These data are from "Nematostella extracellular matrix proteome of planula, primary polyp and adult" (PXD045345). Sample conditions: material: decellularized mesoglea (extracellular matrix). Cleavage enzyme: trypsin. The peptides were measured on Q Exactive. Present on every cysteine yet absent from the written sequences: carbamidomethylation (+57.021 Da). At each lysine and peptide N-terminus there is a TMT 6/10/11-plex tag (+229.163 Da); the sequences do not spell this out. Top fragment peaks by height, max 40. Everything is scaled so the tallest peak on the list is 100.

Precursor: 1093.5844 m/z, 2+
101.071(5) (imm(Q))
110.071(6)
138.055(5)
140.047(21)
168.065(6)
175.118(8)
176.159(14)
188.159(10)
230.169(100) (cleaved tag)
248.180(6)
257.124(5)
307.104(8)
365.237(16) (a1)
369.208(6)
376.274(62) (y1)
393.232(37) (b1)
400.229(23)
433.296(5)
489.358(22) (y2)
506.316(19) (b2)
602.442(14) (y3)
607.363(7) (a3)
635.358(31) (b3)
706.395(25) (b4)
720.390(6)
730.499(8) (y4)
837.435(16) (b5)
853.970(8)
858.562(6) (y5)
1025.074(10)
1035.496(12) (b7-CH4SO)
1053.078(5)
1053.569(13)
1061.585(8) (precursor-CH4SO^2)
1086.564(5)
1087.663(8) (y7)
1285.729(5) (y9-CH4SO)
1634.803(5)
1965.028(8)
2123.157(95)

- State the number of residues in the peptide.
  Its length is 14 residues.

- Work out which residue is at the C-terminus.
  K, that is, lysine.

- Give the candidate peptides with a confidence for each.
  YLEAMM(+15.99)DTQQQLIK (0.98)